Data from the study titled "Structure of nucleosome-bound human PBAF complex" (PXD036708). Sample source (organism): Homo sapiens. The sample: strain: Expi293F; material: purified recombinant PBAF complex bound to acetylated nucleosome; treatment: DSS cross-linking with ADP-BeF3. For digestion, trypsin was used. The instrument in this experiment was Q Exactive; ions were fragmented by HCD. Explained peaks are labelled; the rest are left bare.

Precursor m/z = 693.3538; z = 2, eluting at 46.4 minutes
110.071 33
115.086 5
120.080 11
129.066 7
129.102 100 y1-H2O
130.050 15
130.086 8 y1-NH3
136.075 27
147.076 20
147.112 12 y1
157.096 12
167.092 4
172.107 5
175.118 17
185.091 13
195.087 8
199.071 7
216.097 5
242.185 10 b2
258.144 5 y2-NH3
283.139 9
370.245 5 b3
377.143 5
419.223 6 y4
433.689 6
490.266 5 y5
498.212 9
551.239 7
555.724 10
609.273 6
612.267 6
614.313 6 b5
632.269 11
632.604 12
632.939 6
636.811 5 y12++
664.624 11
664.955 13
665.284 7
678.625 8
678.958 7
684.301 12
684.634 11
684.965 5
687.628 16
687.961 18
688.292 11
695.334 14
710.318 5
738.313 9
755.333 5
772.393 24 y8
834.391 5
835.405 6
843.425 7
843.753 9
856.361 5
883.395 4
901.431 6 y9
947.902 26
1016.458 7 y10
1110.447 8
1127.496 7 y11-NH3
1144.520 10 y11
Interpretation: LKQDEPGQAGSQK
How sure: 99%
Modified residues: none | Monoisotopic mass: 1384.6947 Da | Mass error: -1.2 ppm | Bonds covered: 8 of 12 | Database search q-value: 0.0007 | Protein match: AT-rich interactive domain-containing protein 2 (ARID2, Q68CP9) | Position in protein: 1700-1712 | Species: Homo sapiens | Precursor neutral mass: 1384.693 Da | Peptide ends: one end was not made by the enzyme